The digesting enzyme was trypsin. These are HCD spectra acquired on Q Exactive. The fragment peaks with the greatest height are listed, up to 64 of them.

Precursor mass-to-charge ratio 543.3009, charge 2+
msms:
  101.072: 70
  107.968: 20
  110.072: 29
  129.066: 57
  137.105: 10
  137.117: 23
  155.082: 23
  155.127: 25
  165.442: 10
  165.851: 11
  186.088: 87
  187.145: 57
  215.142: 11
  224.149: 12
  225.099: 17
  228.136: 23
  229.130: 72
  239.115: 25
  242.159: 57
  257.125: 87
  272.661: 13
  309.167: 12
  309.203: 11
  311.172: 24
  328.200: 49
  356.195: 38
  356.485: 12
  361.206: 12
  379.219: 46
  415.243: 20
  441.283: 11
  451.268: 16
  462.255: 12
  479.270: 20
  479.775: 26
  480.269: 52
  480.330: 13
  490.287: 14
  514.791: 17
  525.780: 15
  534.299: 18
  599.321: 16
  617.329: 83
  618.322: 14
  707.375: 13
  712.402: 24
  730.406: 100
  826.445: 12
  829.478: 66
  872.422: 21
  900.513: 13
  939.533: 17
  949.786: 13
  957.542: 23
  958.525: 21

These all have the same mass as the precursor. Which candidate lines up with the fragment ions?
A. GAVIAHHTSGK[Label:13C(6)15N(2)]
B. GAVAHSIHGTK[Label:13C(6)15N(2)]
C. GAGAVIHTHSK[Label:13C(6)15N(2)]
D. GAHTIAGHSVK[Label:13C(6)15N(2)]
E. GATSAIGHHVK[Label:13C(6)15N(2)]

C, peptide GAGAVIHTHSK[Label:13C(6)15N(2)].

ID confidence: secure, 99%
Ion assignments: 101.072 = a2, 110.072 = imm(H), 129.066 = b2, 137.117 = y1-H2O, 155.127 = y1, 186.088 = b3, 224.149 = y2-H2O, 225.099 = internal-HS, 228.136 = internal-GAV, 229.130 = a4, 239.115 = b4-H2O, 242.159 = y2, 257.125 = b4, 309.167 = y5++, 328.200 = a5, 356.195 = b5, 361.206 = y3-H2O, 379.219 = y3, 415.243 = y7++, 451.268 = b6-H2O, 462.255 = y4-H2O, 479.270 = y9++, 480.269 = y4, 514.791 = y10++, 534.299 = precursor-H2O++, 599.321 = y5-H2O, 617.329 = y5, 707.375 = b8, 712.402 = y6-H2O, 730.406 = y6, 826.445 = b9-H2O, 829.478 = y7, 900.513 = y8, 939.533 = y9-H2O, 957.542 = y9